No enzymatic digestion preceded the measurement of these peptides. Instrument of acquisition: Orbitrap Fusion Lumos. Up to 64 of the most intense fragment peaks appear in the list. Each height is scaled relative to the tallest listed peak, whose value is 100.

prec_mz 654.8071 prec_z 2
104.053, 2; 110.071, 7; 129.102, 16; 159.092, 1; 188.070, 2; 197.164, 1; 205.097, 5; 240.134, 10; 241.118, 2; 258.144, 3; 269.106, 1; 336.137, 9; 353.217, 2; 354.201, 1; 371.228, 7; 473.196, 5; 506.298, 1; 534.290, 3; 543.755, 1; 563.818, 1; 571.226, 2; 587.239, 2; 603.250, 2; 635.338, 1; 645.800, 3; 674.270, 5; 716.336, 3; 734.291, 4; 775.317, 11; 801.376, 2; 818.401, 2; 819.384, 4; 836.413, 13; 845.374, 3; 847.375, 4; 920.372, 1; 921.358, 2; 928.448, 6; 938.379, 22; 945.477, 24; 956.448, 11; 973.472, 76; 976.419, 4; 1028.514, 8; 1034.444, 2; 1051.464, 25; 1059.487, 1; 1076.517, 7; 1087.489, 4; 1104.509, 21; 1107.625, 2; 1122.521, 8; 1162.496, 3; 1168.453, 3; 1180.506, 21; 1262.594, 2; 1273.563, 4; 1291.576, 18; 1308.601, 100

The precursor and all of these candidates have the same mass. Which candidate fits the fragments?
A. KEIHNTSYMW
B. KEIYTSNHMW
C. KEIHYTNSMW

Selected: B, KEIYTSNHMW. Matched b and y ion counts: 9 for A, 16 for B and 9 for C.

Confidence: 99%
Ions assigned: 1308.601: precursor | 973.472: b8 | 1051.464: y8 | 945.477: a8 | 938.379: y7 | 1180.506: y9 | 1104.509: b9 | 836.413: b7 | 956.448: b8-NH3 | 775.317: y6 | 240.134: b2-H2O | 336.137: y2 | 1076.517: a9 | 371.228: b3 | 110.071: imm(H) | 473.196: y3 | 674.270: y5 | 205.097: y1 | 1087.489: b9-NH3 | 819.384: b7-NH3 | 645.800: precursor-H2O++ | 258.144: b2 | 534.290: b4 | 1162.496: y9-H2O | 1034.444: y8-NH3 | 353.217: b3-H2O | 241.118: b2-NH3 | 921.358: y7-NH3 | 104.053: imm(M) | 818.401: b7-H2O | 587.239: y4 | 354.201: b3-NH3 | 635.338: b5 | 159.092: imm(W) | 543.755: b9-H2O++ | 506.298: a4 | 920.372: y7-H2O | 269.106: HM internal